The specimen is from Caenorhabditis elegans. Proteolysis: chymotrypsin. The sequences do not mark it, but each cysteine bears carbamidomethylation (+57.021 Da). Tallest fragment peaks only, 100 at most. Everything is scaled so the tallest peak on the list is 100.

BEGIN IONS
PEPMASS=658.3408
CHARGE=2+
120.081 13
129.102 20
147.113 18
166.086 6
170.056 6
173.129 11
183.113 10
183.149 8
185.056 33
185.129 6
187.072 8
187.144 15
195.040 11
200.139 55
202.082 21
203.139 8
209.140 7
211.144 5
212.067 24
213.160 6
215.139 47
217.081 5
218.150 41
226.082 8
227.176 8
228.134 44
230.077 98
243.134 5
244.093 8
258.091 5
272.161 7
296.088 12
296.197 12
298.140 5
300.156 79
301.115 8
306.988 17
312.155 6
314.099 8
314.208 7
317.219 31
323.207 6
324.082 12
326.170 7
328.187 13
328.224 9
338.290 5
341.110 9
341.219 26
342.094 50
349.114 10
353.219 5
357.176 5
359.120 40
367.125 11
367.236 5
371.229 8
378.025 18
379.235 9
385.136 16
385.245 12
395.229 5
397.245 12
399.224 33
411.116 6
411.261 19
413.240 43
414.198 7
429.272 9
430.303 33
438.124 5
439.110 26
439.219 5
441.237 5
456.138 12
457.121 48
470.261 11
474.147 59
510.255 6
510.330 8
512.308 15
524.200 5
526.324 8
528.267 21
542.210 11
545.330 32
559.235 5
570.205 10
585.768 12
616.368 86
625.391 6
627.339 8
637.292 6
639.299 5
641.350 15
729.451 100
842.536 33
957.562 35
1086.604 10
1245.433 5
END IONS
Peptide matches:
#1 DNEDIIADLVAK 0.99
Elemental formula: C56H94N14O22 | Precursor error: +0.3 ppm | Explained intensity: 60% | Bonds covered: 10 of 11 | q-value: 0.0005 | Taxon: Caenorhabditis elegans | Termini: one end was not made by the enzyme
Assignments: {"147.113": "y1+ +K", "218.150": "y2+ +A", "317.219": "y3+ +V", "430.303": "y4+ +L", "545.330": "y5+ +D", "616.368": "y6+ +A", "729.451": "y7+ +I", "842.536": "y8+ +I", "957.562": "y9+ +D", "1086.604": "y10+ +E", "230.077": "b2+ +DN", "359.120": "b3+ +E", "474.147": "b4+ +D", "129.102": "y1-H2O+", "200.139": "y2-H2O+", "212.067": "b2-H2O+", "341.110": "b3-H2O+", "342.094": "b3-NH3+", "456.138": "b4-H2O+", "457.121": "b4-NH3+", "570.205": "b5-NH3+", "202.082": "a2+", "185.129": "internal IA", "187.072": "internal AD", "213.160": "internal LV", "226.082": "internal NE-H2O", "227.176": "internal II", "244.093": "internal NE", "300.156": "internal IAD", "328.187": "internal DLV", "399.224": "internal ADLV", "413.240": "internal DIIA"}